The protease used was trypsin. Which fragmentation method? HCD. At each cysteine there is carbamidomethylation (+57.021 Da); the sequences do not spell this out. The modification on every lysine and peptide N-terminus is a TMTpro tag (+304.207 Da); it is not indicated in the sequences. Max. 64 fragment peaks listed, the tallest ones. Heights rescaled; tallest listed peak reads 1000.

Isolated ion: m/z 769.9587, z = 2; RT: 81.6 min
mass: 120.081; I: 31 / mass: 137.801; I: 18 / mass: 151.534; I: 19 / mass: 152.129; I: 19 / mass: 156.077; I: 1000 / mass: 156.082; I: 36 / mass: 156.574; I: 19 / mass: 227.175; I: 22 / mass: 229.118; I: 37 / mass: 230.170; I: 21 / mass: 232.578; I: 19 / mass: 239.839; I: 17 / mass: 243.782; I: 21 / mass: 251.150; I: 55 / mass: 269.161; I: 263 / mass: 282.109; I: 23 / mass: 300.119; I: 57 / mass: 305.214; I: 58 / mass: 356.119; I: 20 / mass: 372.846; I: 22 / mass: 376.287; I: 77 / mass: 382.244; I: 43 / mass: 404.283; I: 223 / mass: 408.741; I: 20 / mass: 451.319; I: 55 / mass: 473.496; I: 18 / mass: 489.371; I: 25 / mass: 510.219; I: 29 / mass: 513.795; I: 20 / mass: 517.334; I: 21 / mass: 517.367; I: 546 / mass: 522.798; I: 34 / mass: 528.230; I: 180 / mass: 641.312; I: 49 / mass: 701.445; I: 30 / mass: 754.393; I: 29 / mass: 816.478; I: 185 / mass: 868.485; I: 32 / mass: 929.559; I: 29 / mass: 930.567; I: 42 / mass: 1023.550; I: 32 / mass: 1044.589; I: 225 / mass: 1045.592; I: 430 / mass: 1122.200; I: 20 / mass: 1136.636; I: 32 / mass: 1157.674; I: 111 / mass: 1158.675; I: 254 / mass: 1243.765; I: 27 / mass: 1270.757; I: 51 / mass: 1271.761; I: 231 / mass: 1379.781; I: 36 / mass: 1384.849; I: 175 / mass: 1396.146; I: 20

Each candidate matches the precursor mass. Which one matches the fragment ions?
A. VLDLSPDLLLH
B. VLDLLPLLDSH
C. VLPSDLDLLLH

C = VLPSDLDLLLH.

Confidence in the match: very high
Marked peaks: [(156.08, "y1"), (269.16, "y2"), (382.24, "y3"), (404.28, "b1"), (517.37, "b2"), (701.45, "b4"), (816.48, "b5"), (929.56, "b6"), (1044.59, "b7"), (1157.67, "b8"), (1270.76, "b9"), (251.15, "y2-H2O"), (376.29, "a1"), (489.37, "a2"), (227.18, "int LL"), (229.12, "int DL"), (282.11, "int PSD-H2O"), (300.12, "int PSD"), (528.23, "int PSDLD"), (641.31, "int PSDLDL"), (305.21, "whole tag")]